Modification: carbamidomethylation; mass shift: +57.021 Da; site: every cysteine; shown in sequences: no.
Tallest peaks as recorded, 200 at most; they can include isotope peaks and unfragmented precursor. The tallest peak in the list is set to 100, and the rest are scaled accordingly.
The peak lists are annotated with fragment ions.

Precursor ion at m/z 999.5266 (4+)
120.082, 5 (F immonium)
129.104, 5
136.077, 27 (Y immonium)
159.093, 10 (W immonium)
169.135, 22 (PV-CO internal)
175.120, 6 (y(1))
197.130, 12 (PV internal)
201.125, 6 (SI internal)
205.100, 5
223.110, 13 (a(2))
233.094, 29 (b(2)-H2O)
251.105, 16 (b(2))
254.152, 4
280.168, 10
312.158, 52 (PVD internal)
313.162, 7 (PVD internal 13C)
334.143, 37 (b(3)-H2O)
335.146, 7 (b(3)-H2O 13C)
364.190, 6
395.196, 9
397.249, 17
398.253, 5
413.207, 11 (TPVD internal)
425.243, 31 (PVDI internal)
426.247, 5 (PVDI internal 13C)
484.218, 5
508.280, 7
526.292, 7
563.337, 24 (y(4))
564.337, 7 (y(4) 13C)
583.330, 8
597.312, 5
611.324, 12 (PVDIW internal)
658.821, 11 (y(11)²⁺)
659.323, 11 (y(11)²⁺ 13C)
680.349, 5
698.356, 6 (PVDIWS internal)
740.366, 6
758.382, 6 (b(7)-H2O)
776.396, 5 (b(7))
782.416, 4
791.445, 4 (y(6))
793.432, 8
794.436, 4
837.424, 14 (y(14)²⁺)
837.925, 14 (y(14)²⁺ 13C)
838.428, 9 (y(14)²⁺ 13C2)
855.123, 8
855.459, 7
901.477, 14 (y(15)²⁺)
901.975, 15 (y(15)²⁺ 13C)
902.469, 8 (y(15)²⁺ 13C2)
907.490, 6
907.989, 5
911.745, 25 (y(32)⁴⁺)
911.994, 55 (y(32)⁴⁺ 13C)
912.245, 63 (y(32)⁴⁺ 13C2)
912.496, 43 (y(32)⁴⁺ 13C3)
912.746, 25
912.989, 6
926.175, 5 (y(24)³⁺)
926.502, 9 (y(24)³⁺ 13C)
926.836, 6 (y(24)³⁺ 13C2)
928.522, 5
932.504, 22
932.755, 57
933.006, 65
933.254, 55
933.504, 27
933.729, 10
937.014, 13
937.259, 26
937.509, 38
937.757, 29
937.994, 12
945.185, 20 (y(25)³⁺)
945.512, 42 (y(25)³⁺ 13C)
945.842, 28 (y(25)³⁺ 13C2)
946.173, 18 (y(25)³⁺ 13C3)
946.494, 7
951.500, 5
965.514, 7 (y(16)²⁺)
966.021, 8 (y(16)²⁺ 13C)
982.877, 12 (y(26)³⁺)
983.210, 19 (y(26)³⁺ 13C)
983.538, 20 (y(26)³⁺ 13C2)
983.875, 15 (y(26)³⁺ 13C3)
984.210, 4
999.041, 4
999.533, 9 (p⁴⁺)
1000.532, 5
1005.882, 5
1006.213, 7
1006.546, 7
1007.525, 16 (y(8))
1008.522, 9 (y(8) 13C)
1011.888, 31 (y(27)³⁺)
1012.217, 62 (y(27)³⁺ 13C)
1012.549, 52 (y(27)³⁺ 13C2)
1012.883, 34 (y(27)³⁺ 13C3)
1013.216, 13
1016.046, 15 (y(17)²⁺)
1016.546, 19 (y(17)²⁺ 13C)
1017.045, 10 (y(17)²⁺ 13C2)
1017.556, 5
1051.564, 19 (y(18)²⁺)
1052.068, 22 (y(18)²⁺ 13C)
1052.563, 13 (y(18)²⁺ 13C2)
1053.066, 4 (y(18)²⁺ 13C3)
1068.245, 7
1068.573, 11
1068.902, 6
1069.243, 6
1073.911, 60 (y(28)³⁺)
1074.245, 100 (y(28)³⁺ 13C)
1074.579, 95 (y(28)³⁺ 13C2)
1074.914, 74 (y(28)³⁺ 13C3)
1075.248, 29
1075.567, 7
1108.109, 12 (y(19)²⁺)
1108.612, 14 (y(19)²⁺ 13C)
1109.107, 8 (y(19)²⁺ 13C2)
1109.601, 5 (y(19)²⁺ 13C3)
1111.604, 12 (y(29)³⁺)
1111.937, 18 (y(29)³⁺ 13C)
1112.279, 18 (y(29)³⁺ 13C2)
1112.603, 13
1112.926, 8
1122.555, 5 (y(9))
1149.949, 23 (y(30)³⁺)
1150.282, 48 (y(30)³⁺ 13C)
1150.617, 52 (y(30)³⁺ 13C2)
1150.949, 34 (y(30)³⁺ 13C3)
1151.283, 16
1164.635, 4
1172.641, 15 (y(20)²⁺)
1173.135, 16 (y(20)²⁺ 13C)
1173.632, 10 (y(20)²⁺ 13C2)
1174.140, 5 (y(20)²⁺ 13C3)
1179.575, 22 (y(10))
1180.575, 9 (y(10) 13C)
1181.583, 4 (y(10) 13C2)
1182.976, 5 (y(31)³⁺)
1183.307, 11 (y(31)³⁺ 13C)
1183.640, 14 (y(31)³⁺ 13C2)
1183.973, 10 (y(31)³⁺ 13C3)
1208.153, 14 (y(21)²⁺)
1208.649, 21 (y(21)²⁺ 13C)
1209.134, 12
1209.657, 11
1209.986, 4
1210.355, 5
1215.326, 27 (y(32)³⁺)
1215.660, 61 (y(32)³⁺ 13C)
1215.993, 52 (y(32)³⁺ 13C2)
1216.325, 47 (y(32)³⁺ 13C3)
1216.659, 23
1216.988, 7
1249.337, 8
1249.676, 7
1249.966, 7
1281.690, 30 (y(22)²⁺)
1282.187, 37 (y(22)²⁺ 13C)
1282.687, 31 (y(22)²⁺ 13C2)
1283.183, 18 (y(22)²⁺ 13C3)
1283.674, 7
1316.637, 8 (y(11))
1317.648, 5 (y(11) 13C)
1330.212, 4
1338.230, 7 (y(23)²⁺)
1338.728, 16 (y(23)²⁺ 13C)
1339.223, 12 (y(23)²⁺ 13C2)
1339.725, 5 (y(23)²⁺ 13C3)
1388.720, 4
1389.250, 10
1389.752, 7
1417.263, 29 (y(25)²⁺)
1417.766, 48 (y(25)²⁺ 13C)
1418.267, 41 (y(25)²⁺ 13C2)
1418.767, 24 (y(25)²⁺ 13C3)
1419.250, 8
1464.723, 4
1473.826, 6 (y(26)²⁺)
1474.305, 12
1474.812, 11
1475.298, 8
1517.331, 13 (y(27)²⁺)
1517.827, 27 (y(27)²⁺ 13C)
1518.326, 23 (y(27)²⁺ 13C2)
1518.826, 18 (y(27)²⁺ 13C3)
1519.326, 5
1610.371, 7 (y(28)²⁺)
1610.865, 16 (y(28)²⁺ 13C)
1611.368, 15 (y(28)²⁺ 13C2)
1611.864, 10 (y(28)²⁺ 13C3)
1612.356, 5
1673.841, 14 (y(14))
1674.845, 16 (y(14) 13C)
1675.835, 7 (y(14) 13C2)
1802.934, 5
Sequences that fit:
  YSTPVDIWSIGTIFAELATKKPLFHGDSEIDQLFR (99%)
Mods: none
Elemental formula: C186H280N44O54
Calculated monoisotopic mass: 3994.0517 Da
Organism: Homo sapiens
Order taken from the database: Y1-S2, P22-F24, S28-E29, I30-D31, Q32-F34

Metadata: Organism of origin: Homo sapiens. Digested with trypsin. Peptide fragmentation: HCD.